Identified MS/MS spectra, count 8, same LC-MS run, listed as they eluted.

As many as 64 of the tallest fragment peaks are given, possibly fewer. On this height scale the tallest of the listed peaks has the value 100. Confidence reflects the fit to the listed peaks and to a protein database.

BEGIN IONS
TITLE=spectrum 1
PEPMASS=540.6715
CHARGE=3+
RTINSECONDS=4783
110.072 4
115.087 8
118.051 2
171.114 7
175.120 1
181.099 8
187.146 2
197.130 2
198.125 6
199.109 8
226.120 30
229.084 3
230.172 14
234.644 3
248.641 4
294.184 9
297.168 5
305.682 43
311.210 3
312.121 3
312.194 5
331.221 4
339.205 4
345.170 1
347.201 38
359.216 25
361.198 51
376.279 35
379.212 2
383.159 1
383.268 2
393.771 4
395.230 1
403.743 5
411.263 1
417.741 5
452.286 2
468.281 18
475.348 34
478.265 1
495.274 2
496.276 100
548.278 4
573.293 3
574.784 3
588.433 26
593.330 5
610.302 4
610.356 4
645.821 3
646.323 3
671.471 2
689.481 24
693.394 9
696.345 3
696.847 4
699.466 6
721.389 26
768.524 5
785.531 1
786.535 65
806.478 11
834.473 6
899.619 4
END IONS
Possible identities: {"(+229.16)-EHPQIPTLVK(+229.16)": "99%"}
Precursor mass error: +7.1 ppm
Explained intensity: 78%
Interpreted peaks: 110.07 -> imm. H, 171.11 -> internal PT-CO, 181.10 -> internal PT-H2O, 198.13 -> internal PQ-CO, 199.11 -> internal PT, 226.12 -> internal PQ, 230.17 -> tag ion, 248.64 -> b2^2, 294.18 -> internal IPT-H2O, 297.17 -> b3^2, 312.19 -> internal IPT, 331.22 -> a1, 339.21 -> internal PQI, 359.22 -> b1, 361.20 -> b4^2, 376.28 -> y1, 393.77 -> y5^2, 411.26 -> internal PTLV, 417.74 -> b5^2, 468.28 -> a2, 475.35 -> y2, 478.27 -> b2-H2O, 496.28 -> b2, 588.43 -> y3, 593.33 -> b3, 671.47 -> y4-H2O, 689.48 -> y4, 693.39 -> a4, 721.39 -> b4, 768.52 -> y5-H2O, 786.54 -> y5, 806.48 -> a5, 834.47 -> b5, 899.62 -> y6

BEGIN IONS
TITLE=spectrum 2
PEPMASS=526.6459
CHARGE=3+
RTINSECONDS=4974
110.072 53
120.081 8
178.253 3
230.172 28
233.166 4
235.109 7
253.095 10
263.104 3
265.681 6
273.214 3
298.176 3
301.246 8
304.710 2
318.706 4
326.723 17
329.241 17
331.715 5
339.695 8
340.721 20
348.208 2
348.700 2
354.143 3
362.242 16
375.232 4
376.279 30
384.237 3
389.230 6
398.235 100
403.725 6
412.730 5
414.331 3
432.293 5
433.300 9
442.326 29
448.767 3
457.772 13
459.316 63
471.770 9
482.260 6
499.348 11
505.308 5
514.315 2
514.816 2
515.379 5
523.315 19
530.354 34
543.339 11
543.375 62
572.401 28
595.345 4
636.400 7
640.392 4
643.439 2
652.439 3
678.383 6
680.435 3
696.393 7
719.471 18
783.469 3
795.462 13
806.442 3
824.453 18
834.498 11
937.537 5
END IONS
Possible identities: {"(+229.16)-VLTHDFIM(+15.99)K(+229.16)": "99%"}
Precursor mass error: +6.7 ppm
Explained intensity: 72%
Interpreted peaks: 110.07 -> imm. H, 120.08 -> imm. F, 230.17 -> tag ion, 235.11 -> internal DF-CO, 253.10 -> internal HD, 263.10 -> internal DF, 301.25 -> a1, 318.71 -> y3^2, 329.24 -> b1, 331.72 -> b4-H2O^2, 340.72 -> b4^2, 354.14 -> internal THD, 376.28 -> y1, 389.23 -> b5-H2O^2, 398.24 -> b5^2, 414.33 -> a2, 442.33 -> b2, 459.32 -> y2-CH4SO, 471.77 -> b6^2, 505.31 -> y2-H2O, 515.38 -> a3, 523.32 -> y2, 543.38 -> b3, 572.40 -> y3-CH4SO, 636.40 -> y3, 652.44 -> a4, 680.44 -> b4, 719.47 -> y4-CH4SO, 783.47 -> y4, 795.46 -> b5, 834.50 -> y5-CH4SO

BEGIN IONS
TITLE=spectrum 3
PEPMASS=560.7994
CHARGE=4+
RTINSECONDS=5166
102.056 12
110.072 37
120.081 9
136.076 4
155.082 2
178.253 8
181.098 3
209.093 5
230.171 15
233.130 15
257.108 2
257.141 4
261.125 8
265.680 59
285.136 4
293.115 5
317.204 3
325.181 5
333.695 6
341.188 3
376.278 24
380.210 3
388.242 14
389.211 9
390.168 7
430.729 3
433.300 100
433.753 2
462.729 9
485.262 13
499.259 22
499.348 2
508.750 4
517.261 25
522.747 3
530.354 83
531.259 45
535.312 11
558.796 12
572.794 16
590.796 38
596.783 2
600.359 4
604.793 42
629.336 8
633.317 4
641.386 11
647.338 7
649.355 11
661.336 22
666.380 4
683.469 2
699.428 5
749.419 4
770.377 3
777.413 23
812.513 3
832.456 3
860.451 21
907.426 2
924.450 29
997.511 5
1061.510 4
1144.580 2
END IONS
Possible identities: {"(+229.16)-SAFNQM(+15.99)HFLPYEPGK(+229.16)": "99%"}
Precursor mass error: +8.2 ppm
Explained intensity: 73%
Interpreted peaks: 102.06 -> imm. E, 110.07 -> imm. H, 120.08 -> imm. F, 136.08 -> imm. Y, 155.08 -> internal PG, 230.17 -> tag ion, 233.13 -> internal PY-CO, 257.14 -> internal HF-CO, 261.13 -> internal PY, 265.68 -> y3^2, 285.14 -> internal HF, 293.12 -> internal YE, 317.20 -> b1, 376.28 -> y1, 388.24 -> b2, 390.17 -> internal PYE, 433.30 -> y2, 522.75 -> b7-NH3^2, 530.35 -> y3, 531.26 -> b7^2, 535.31 -> b3, 604.79 -> b8^2, 641.39 -> y4-H2O, 649.36 -> b4, 661.34 -> b9^2, 749.42 -> a5, 777.41 -> b5, 860.45 -> b6-CH4SO, 907.43 -> b6-NH3, 924.45 -> b6, 997.51 -> b7-CH4SO, 1061.51 -> b7, 1144.58 -> b8-CH4SO

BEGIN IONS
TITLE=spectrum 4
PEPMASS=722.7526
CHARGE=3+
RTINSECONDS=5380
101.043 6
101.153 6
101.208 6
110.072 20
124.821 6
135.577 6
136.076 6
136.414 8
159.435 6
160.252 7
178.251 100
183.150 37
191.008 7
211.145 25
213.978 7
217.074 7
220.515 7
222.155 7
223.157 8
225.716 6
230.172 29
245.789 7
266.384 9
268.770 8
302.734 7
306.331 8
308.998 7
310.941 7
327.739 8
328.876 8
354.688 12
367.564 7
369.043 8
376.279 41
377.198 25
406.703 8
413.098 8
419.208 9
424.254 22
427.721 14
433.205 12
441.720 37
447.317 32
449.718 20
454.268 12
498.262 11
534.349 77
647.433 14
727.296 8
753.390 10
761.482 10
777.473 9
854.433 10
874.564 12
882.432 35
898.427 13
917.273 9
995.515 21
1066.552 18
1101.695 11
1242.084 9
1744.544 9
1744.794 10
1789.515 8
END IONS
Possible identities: {"(+229.16)-GHTNNEIAPILNISSK(+229.16)": "90%"}
Precursor mass error: +6.9 ppm
Explained intensity: 32%
Interpreted peaks: 110.07 -> imm. H, 223.16 -> y2-H2O^2, 230.17 -> tag ion, 376.28 -> y1, 377.20 -> b5^2, 424.25 -> b2, 433.21 -> b6-NH3^2, 441.72 -> b6^2, 498.26 -> b7^2, 753.39 -> b5, 777.47 -> y5, 854.43 -> a6, 882.43 -> b6, 995.52 -> b7, 1066.55 -> b8

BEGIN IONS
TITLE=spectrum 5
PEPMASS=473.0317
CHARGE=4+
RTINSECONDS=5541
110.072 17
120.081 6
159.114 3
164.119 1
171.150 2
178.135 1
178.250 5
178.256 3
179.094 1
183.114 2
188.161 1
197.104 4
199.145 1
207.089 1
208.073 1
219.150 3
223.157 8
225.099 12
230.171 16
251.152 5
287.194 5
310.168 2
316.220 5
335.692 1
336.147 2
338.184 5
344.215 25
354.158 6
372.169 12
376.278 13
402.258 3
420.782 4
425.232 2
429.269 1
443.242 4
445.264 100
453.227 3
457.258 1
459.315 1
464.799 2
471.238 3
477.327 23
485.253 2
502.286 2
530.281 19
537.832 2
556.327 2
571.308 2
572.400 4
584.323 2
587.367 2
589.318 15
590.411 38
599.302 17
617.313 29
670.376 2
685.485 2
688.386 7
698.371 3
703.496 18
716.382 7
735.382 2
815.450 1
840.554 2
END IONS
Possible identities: {"(+229.16)-GGEGSVVFSHILTK(+229.16)": "99%"}
Precursor mass error: +8.1 ppm
Explained intensity: 90%
Interpreted peaks: 110.07 -> imm. H, 120.08 -> imm. F, 171.15 -> internal VV-CO, 197.10 -> internal SH-CO, 199.15 -> internal VV, 207.09 -> internal SH-H2O, 223.16 -> internal HI-CO, 225.10 -> internal SH, 230.17 -> tag ion, 251.15 -> internal HI, 287.19 -> b1, 316.22 -> a2, 338.18 -> internal SHI, 344.22 -> b2, 354.16 -> internal FSH-H2O, 372.17 -> internal FSH, 376.28 -> y1, 420.78 -> y5^2, 445.26 -> a3, 459.32 -> y2-H2O, 471.24 -> internal VFSH, 477.33 -> y2, 485.25 -> internal FSHI, 502.29 -> a4, 530.28 -> b4, 537.83 -> y7^2, 572.40 -> y3-H2O, 587.37 -> y8^2, 589.32 -> a5, 590.41 -> y3, 599.30 -> b5-H2O, 617.31 -> b5, 685.49 -> y4-H2O, 688.39 -> a6, 698.37 -> b6-H2O, 703.50 -> y4, 716.38 -> b6, 815.45 -> b7, 840.55 -> y5

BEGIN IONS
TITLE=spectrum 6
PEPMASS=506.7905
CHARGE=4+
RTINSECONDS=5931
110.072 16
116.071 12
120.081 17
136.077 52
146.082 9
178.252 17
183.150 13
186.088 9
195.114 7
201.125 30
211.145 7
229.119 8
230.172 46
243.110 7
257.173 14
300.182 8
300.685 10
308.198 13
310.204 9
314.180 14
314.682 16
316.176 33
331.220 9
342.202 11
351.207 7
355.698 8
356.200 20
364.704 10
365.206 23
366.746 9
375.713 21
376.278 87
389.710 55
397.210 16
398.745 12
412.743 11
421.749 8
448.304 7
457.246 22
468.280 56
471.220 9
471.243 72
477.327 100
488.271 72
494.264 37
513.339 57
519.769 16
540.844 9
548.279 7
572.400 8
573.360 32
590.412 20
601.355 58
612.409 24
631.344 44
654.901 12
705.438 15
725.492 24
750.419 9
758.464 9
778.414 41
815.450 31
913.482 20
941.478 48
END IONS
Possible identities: {"(+229.16)-THYFYPPLADLTK(+229.16)": "99%"}
Precursor mass error: +7.1 ppm
Explained intensity: 59%
Interpreted peaks: 110.07 -> imm. H, 120.08 -> imm. F, 136.08 -> imm. Y, 183.15 -> internal PL-CO, 195.11 -> internal PP, 201.13 -> internal DL-CO, 211.15 -> internal PL, 229.12 -> internal DL, 230.17 -> tag ion, 308.20 -> internal PPL, 316.18 -> b3^2, 331.22 -> b1, 376.28 -> y1, 389.71 -> b4^2, 397.21 -> internal PLAD, 468.28 -> b2, 471.24 -> b5^2, 477.33 -> y2, 494.26 -> internal PPLAD, 519.77 -> b6^2, 572.40 -> y3-H2O, 590.41 -> y3, 631.34 -> b3, 705.44 -> y4, 750.42 -> a4, 758.46 -> y5-H2O, 778.41 -> b4, 913.48 -> a5, 941.48 -> b5

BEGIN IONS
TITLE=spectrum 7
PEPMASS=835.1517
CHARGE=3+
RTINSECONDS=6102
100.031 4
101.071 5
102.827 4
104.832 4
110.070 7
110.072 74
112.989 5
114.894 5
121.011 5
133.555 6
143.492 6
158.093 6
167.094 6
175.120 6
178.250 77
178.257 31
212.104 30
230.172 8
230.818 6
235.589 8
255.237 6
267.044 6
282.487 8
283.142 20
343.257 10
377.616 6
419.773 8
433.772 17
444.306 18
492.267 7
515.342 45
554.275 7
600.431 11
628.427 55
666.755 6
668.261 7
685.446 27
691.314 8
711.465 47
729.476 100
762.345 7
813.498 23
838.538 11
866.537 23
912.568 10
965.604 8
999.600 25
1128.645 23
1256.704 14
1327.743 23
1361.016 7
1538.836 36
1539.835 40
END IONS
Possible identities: {"(+229.16)-ITAITHVPNAQESVQGIINLR": "95%"}
Precursor mass error: +8.4 ppm
Explained intensity: 74%
Interpreted peaks: 101.07 -> imm. Q, 110.07 -> imm. H, 158.09 -> y1-NH3, 175.12 -> y1, 212.10 -> internal PN, 230.17 -> tag ion, 283.14 -> internal PNA, 343.26 -> b1, 433.77 -> b6^2, 444.31 -> b2, 515.34 -> b3, 600.43 -> a4, 628.43 -> b4, 685.45 -> y6, 711.47 -> b5-H2O, 729.48 -> b5, 813.50 -> y7, 838.54 -> a6, 866.54 -> b6, 912.57 -> y8, 965.60 -> b7, 999.60 -> y9, 1128.65 -> y10, 1256.70 -> y11, 1327.74 -> y12, 1538.84 -> y14, 1539.84 -> y14 isotope

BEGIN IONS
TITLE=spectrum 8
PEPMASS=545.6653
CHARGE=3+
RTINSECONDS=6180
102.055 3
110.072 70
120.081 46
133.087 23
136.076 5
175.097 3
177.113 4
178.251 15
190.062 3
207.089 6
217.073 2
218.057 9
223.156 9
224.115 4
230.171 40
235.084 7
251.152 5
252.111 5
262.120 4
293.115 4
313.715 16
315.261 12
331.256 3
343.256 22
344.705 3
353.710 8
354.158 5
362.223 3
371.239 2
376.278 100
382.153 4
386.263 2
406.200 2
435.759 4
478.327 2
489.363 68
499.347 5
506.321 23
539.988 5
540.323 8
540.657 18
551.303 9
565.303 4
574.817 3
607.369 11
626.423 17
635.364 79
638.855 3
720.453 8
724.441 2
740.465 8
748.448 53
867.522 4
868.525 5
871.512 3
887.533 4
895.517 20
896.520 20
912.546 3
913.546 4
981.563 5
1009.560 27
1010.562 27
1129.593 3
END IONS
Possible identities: {"(+229.16)-IYELFNHIK(+229.16)": "99%"}
Precursor mass error: +8.7 ppm
Explained intensity: 83%
Interpreted peaks: 102.06 -> imm. E, 110.07 -> imm. H, 120.08 -> imm. F, 136.08 -> imm. Y, 223.16 -> internal HI-CO, 224.12 -> internal NH-CO, 230.17 -> tag ion, 251.15 -> internal HI, 252.11 -> internal NH, 262.12 -> internal FN, 293.12 -> internal YE, 313.72 -> y3^2, 315.26 -> a1, 343.26 -> b1, 362.22 -> y4-NH3^2, 376.28 -> y1, 406.20 -> internal YEL, 435.76 -> y5-NH3^2, 478.33 -> a2, 489.36 -> y2, 506.32 -> b2, 539.99 -> p-NH3^3, 540.32 -> p-NH3^3 isotope, 565.30 -> b7-NH3^2, 607.37 -> a3, 626.42 -> y3, 635.36 -> b3, 720.45 -> a4, 740.47 -> y4, 748.45 -> b4, 867.52 -> a5, 887.53 -> y5, 895.52 -> b5, 896.52 -> b5 isotope, 981.56 -> a6, 1009.56 -> b6, 1010.56 -> b6 isotope, 1129.59 -> b7-NH3

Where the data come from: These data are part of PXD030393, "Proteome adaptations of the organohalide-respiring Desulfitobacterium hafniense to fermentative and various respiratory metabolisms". Species sampled: Desulfitobacterium hafniense DCB-2. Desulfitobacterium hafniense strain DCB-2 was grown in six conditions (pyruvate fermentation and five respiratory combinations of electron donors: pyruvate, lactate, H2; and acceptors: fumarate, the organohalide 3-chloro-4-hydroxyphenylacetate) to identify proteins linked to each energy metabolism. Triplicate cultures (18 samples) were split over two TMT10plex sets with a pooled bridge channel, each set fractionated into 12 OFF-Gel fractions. Sample details: strain: DCB-2; material: cells; extract: OFF-Gel peptide fraction; fraction: 09. The peptides come from proteins digested with trypsin. The instrument was Orbitrap Fusion Lumos, and the fragmentation method was HCD.